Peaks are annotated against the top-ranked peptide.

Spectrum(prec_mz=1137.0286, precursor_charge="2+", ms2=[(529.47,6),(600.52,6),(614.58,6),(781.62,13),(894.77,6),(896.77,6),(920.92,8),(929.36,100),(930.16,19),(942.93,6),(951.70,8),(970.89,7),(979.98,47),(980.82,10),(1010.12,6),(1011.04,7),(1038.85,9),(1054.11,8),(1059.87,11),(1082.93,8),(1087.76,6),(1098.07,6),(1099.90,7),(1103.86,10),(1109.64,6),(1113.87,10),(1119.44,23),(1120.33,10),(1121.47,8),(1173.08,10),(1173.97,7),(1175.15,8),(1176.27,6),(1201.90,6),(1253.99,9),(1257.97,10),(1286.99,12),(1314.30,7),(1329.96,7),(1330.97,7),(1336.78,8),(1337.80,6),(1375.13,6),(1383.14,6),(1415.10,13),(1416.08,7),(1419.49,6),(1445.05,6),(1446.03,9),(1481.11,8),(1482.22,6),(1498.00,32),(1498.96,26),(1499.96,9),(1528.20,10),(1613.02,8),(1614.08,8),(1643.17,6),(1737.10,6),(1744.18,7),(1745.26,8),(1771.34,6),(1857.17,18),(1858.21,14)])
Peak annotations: 781.62 y6, 894.77 y7 +L, 951.70 y8 +G, 1038.85 y9 +S, 1253.99 y11 +TN, 1498.00 y13 +PF, 1613.02 y14 +D, 1857.17 y16 +PF, 929.36 y16²⁺, 1103.86 b10-H2O, 1498.96 y13 M+1, 1614.08 y14 M+1, 1858.21 y16 M+1
Top candidate: DTVTPFDPFTNSGLGWTFDR
Match confidence: 0.90
Close rivals: -
Calculated mass: 2272.0437 Da
Error: -0.4 ppm
Backbone bonds with an ion: 8 of 19
Source protein: starch synthase (SS2, D8SHA3)
Species: Selaginella moellendorffii
Observed mass: 2272.043 Da

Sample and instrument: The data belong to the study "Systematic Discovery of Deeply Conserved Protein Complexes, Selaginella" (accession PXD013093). The biological source of the sample is Selaginella moellendorffii. The sample: run type: fraction series; material: green tissue; extract: native protein extract, size exclusion chromatography; fraction: SEC fraction 20. Digestion enzyme: trypsin. Recorded on Orbitrap Fusion Lumos. MS2 resolution: low (0.5 m/z tolerance).